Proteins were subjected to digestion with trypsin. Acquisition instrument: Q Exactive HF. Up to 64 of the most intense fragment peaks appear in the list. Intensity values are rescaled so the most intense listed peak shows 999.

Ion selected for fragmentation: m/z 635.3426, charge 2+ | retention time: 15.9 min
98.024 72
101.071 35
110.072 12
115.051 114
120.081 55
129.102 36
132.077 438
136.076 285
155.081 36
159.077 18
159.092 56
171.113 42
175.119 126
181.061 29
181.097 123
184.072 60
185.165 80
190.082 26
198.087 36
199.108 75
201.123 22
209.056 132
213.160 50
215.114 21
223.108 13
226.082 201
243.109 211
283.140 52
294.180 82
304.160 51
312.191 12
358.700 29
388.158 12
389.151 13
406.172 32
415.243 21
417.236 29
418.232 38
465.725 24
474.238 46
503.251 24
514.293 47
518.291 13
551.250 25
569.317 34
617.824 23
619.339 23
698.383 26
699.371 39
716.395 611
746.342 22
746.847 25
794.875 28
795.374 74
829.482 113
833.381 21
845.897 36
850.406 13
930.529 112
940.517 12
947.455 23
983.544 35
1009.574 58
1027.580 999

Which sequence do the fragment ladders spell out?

With m/z 635.3426 and charge 2+, the precursor has a neutral mass of 1268.671 Da.

y series | from C-terminus | start H2O + H+ (19.018):
y1 175.119: +156.101 = R
y2 304.160: +129.041 = E
y4 518.291: +214.131 = a gap, perhaps L/I + T
y5 619.339: +101.048 = T
y6 716.395: +97.056 = P
y7 829.482: +113.087 = L/I
y8 930.529: +101.047 = T
y9 1027.580: +97.051 = P
Subtract the last y ion from the whole peptide (MH+): 242.10 = a gap, perhaps N + Q

These singly charged ions give only part of the sequence: [242.10]PTLPT[214.131]ER. L stands for leucine or isoleucine, which have the same mass.

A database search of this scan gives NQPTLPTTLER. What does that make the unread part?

Gap 242.10 -> NQ (242.102)
Gap 214.131 -> TL (214.132)
Whole peptide: calculated 1268.672 Da, measured 1268.671.

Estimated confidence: 99%
Explained peaks: 101.071 (imm. Q) | 171.113 (int(PT-CO)) | 175.119 (y(1)) | 181.097 (int(PT-H2O)) | 199.108 (int(PT)) | 215.114 (a(2)) | 226.082 (b(2)-NH3) | 243.109 (b(2)) | 294.180 (int(PTL-H2O)) | 304.160 (y(2)) | 312.191 (int(PTL)) | 358.700 (y(6)(2+)) | 415.243 (y(7)(2+)) | 514.293 (y(9)(2+)) | 518.291 (y(4)) | 569.317 (y(10)-H2O(2+)) | 619.339 (y(5)) | 698.383 (y(6)-H2O) | 699.371 (y(6)-NH3) | 716.395 (y(6)) | 829.482 (y(7)) | 930.529 (y(8)) | 1009.574 (y(9)-H2O) | 1027.580 (y(9))